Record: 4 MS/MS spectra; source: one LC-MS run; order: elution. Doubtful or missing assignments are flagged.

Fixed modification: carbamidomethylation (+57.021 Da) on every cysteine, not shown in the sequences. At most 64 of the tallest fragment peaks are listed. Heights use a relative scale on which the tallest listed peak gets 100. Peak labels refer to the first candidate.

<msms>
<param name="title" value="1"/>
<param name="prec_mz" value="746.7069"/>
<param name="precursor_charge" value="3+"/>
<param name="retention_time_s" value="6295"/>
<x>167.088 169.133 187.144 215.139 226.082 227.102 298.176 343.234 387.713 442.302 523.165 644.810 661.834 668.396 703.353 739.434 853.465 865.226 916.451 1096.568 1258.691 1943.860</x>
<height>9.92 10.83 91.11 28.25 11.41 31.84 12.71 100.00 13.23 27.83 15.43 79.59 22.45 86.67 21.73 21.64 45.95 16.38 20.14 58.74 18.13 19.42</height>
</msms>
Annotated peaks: y3 343.234 | y4 442.302 | y6 668.396 | y7 739.434 | y8 853.465 | y10 1096.568 | y12^2 661.834 | b2 215.139 | b6 703.353 | b8 916.451 | b3-H2O 298.176 | a2 187.144 | int PE 227.102
Top hit: TLTLNCVNPENENAPEVPVK
Assignment confidence: strong, 90%
Modifications: only the fixed ones
Precursor mass error: -0.4 ppm
Explained intensity: 75%
Neutral mass: 2237.099 Da

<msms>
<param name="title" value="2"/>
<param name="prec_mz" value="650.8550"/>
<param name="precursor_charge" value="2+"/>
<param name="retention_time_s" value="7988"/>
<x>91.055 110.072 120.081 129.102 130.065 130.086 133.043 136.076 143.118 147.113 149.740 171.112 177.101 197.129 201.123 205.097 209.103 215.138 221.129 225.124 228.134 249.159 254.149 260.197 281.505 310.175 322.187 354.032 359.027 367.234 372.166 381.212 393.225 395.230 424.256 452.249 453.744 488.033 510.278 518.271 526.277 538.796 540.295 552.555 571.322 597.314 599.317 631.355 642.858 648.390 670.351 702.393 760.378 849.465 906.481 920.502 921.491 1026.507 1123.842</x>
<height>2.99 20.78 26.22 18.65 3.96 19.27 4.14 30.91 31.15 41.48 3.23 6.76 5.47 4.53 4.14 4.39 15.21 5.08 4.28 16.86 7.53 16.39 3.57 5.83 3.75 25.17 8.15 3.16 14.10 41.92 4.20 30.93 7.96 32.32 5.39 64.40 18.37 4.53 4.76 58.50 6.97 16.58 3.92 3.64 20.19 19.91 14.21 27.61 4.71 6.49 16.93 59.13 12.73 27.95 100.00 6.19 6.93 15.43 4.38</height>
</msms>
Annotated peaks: y1 147.113 | y2 310.175 | y3 381.212 | y4 518.271 | y5 631.355 | y6 702.393 | y7 849.465 | y8 906.481 | y8^2 453.744 | y10^2 538.796 | b2 225.124 | b4 395.230 | b5 452.249 | b6 599.317 | b7 670.351 | b9 920.502 | y1-H2O 129.102 | y1-NH3 130.086 | a2 197.129 | a3 254.149 | a4 367.234 | a5 424.256 | a6 571.322 | int LG-CO 143.118 | int LG 171.112 | int GF-CO 177.101 | int GF 205.097 | int HA 209.103 | int GLG 228.134 | int AIH 322.187 | int HAY 372.166 | int AIHA 393.225 | immonium H 110.072 | immonium F 120.081 | immonium Y 136.076
Top hit: (-17.03)-QLGLGFAIHAYK
Assignment confidence: very strong, 99%
Modifications: cyclisation to pyroglutamate on the N-terminus
Precursor mass error: -1.6 ppm
Explained intensity: 84%
Neutral mass: 1299.695 Da

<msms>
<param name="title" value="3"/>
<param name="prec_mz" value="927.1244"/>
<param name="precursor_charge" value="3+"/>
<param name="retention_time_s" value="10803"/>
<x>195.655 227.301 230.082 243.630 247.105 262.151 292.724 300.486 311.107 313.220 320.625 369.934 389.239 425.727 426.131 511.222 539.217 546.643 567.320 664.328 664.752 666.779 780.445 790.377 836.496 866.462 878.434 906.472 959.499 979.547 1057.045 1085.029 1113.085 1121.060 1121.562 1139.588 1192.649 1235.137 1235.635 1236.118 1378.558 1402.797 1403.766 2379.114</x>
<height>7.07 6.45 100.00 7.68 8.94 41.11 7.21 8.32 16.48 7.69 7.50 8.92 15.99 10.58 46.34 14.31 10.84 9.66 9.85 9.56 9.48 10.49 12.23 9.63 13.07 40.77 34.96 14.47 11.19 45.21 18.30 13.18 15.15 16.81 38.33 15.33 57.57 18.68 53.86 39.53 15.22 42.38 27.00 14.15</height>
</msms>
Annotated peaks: y3 389.239 | y7 866.462 | y8 979.547 | y11 1192.649 | y13 1402.797 | y22^2 1235.137 | b2 311.107 | b3 426.131 | b4 539.217 | a4 511.222 | y22^2 M+1 1235.635
Top hit: YM(+15.99)DIEFDFKGDPLGGVISNYLLEK
Assignment confidence: strong, 90%
Modifications: oxidation on M2
Precursor mass error: +1.8 ppm
Explained intensity: 38%
Neutral mass: 2778.351 Da

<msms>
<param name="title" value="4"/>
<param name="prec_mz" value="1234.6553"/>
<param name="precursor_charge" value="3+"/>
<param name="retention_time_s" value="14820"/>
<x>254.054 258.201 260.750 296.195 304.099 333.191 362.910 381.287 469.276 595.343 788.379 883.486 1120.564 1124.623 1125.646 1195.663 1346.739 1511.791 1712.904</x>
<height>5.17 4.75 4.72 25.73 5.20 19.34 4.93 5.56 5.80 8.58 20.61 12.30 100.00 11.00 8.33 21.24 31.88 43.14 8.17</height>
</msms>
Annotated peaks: y2 333.191 | y9 1120.564 | y11 1346.739 | b5 469.276 | b9 883.486 | b11 1124.623 | b12 1195.663 | b15 1511.791 | int VPV 296.195 | int PVVIAD 595.343
Top hit: LGQAVLSDVLQAGCVPVVIADSYILPFSEVLDWK
Assignment confidence: weak, 60%
Neutral mass: 3700.944 Da

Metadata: This sample is of Homo sapiens origin. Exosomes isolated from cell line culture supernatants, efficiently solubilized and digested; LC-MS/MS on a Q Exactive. Sample details: strain: OVCAR5; material: exosomes from cell culture; health: epithelial ovarian cancer; method: Q Exactive LC-MS/MS. Proteolysis: trypsin. Ion dissociation was performed by HCD.